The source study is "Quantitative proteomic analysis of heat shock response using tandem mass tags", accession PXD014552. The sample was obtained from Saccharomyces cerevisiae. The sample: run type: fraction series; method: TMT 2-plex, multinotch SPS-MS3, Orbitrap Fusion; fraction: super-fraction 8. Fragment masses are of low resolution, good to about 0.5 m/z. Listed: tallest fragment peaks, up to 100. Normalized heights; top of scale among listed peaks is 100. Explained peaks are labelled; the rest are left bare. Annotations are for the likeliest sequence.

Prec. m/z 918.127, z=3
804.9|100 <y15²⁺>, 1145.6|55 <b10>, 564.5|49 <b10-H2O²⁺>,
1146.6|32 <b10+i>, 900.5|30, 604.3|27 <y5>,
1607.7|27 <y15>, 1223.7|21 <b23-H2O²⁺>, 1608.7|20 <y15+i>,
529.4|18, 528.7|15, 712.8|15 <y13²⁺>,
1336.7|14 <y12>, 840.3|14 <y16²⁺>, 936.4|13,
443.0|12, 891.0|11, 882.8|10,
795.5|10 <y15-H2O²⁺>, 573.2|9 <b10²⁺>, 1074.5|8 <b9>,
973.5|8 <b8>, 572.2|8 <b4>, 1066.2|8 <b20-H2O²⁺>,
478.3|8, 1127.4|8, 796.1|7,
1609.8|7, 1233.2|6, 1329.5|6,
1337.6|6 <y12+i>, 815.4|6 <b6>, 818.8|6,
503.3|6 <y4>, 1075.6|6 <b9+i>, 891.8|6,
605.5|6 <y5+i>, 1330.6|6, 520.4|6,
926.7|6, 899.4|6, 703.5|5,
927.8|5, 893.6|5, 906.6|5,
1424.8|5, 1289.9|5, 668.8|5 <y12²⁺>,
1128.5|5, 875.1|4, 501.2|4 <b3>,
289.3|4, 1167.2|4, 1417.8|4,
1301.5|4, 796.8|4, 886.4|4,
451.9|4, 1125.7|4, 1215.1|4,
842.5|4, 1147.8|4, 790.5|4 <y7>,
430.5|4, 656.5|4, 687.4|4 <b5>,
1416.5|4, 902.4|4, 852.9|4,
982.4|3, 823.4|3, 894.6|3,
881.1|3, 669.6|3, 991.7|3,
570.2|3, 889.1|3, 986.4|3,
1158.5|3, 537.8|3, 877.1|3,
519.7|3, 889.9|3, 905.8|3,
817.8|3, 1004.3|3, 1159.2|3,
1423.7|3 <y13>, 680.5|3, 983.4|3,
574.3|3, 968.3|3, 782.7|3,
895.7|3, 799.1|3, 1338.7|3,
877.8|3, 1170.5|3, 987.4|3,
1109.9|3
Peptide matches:
1) [TMT6plex]-TVAADQSATAPSSPTM[Oxidation]NSSVTTINR, very high
Elemental formula: C109[13C]4H191N32[15N]O44S; Monoisotopic mass: 2751.3548 Da; Intensity explained: 56%; Protein: Activator of SKN7 protein 10 (ASK10, P48361); Residues: 1009-1033; Species: Saccharomyces cerevisiae; Order taken from the database: T1-A3, S7-A8, P11-S12, P14-S18, S19-V20, T22-R25